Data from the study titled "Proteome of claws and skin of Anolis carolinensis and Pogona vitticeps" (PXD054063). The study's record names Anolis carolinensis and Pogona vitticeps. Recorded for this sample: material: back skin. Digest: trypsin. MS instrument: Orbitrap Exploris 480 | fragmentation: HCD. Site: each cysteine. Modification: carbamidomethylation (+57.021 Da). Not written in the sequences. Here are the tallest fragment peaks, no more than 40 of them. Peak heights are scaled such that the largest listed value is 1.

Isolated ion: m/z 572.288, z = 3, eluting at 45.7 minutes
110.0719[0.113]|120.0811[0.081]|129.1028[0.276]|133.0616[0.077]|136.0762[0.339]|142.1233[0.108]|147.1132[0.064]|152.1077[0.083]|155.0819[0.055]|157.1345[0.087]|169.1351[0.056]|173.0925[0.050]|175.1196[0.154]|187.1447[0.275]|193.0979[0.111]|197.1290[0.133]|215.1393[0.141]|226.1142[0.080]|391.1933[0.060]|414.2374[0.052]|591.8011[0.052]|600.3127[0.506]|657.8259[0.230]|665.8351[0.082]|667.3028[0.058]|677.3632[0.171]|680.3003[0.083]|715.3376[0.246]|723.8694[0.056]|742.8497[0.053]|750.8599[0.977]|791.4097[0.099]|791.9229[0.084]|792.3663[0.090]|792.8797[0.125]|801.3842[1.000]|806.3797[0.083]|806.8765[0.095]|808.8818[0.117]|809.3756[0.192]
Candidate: LTADDFRTKFESER
Confidence: firm, 99%
Molecular formula: C74H115N21O26
Monoisotopic mass: 1713.8322 Da
Bond coverage: 8 of 13
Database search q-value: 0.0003
Observed mass: 1713.842 Da
Residues the ladder does not order: F6-K9, F10-E11, S12-E13
Fragment ions: Imm-F 120.08, internal TA-H2O 155.08, internal TA 173.09, y(1) 175.12, a(2) 187.14, b(2)-H2O 197.13, b(2) 215.14, y(3) 391.19, y(9)-NH3 2+ 591.80, y(9) 2+ 600.31, y(10) 2+ 657.83, y(5) 667.30, y(11) 2+ 715.34, y(12) 2+ 750.86, y(13)-H2O 2+ 792.37, y(13)-NH3 2+ 792.88, y(13) 2+ 801.38